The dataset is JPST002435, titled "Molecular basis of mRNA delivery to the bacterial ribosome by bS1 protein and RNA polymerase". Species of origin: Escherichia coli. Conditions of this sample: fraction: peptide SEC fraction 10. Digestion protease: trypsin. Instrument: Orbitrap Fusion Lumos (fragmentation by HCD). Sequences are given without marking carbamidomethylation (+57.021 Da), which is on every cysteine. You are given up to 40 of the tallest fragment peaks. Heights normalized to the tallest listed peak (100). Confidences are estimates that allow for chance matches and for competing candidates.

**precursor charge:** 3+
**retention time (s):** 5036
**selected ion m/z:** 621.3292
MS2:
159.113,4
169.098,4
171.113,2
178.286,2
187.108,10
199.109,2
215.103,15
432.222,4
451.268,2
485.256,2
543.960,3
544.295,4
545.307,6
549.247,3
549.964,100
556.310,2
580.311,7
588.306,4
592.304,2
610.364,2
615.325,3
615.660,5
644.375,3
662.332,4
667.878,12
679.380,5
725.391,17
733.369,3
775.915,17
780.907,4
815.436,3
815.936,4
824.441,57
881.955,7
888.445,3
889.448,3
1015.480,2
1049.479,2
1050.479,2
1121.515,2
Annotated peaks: {"451.268": "y(3)", "580.311": "y(4)", "679.380": "y(5)", "610.364": "y(10)²⁺", "667.878": "y(11)²⁺", "725.391": "y(12)²⁺", "775.915": "y(13)²⁺", "824.441": "y(14)²⁺", "549.964": "y(14)³⁺", "881.955": "y(15)²⁺", "588.306": "y(15)³⁺", "215.103": "b(2)", "592.304": "b(11)²⁺", "815.436": "y(14)-H2O²⁺", "815.936": "y(14)-NH3²⁺", "187.108": "a(2)", "615.325": "prec-H2O³⁺", "615.660": "prec-NH3³⁺", "171.113": "int PT-CO", "199.109": "int PT"}
Candidate peptides:
* VDPTN[Deamidated]DRLSALVEIYR (99%)
Calculated mass: 1860.9581 Da
Precursor error: +4.1 ppm
Matched intensity: 82%
Backbone bonds with an ion: 9 of 15
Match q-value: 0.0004
Source protein: DNA-directed RNA polymerase subunit beta (rpoB, P0A8V4)
Location: 353-368
Species: Escherichia coli
Neutral mass: 1860.966 Da